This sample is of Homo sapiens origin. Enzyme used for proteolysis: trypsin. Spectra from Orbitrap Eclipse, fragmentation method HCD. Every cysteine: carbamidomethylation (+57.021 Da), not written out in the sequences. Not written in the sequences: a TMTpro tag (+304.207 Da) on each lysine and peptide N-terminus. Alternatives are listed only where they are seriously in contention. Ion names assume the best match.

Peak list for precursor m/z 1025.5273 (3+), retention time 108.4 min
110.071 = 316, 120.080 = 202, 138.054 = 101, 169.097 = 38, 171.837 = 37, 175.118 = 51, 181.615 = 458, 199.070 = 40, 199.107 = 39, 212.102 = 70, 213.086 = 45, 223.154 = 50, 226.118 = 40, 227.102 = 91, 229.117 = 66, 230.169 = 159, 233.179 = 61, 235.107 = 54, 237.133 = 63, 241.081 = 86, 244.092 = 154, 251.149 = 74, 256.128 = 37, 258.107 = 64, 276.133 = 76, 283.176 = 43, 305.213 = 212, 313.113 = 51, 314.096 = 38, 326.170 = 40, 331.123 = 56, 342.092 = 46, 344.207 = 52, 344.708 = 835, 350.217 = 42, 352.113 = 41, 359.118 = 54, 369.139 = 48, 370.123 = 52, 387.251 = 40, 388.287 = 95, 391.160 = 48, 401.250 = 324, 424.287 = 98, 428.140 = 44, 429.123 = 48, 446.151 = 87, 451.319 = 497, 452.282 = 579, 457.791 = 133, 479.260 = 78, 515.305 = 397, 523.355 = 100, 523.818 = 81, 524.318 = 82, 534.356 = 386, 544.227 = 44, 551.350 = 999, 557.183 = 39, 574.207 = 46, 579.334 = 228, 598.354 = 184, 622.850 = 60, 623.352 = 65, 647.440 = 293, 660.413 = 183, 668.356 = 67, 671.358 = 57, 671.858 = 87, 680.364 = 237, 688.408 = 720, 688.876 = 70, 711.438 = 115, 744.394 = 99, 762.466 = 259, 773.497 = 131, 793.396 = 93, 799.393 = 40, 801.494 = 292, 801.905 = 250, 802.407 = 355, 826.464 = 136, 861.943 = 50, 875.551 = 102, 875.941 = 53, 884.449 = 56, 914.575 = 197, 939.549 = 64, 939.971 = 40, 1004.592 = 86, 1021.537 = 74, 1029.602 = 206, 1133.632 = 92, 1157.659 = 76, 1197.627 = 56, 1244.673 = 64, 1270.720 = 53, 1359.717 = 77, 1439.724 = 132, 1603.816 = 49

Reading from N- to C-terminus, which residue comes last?
Lysine [K].

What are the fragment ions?
451.319  y1 +K
598.354  y2 +M(+15.99)
711.438  y3 +L
826.464  y4 +D
939.549  y5 +L
1197.627  y7 +EE
452.282  b1 +F
551.350  b2 +V
688.408  b3 +H
344.708  b3^2+
801.494  b4 +L
401.250  b4^2+
914.575  b5 +L
457.791  b5^2+
1029.602  b6 +D
515.305  b6^2+
1157.659  b7 +Q
579.334  b7^2+
622.850  b8^2+ +S
1359.717  b9 +D
680.364  b9^2+
744.394  b10^2+ +Q
801.905  b11^2+ +D
534.356  y2-CH4SO
647.440  y3-CH4SO
762.466  y4-CH4SO
875.551  y5-CH4SO
1004.592  y6-CH4SO
1133.632  y7-CH4SO
671.358  b9-H2O^2+
793.396  b11-NH3^2+
424.287  a1
523.355  a2
660.413  a3
773.497  a4
223.154  int. HL-CO
229.117  int. LD
237.133  int. VH
244.092  int. DQ
251.149  int. HL
258.107  int. QE
276.133  int. FQ
313.113  int. DQS-H2O
331.123  int. DQS
350.217  int. VHL
359.118  int. DQD
391.160  int. QDF
446.151  int. DQSD
479.260  int. HLLD
110.071  Imm-H
120.080  Imm-F
305.213  whole tag
623.352  b8^2+ 13C
671.858  b9-H2O^2+ 13C
802.407  b11^2+ 13C

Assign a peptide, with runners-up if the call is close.
FVHLLDQSDQDFQEELDLM(+15.99)K (confidence 99%)

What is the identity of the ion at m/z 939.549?
m/z 939.549 is assigned as y5, that is, the last 5 residues (LDLMK), charge 1+.

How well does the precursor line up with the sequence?
Referenced to the computed m/z of 1025.5261, the error is +1.2 ppm.

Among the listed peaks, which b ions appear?
b1, b2, b3, b4, b5, b6, b7, b8, b9, b10 and b11.

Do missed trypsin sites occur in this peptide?
None.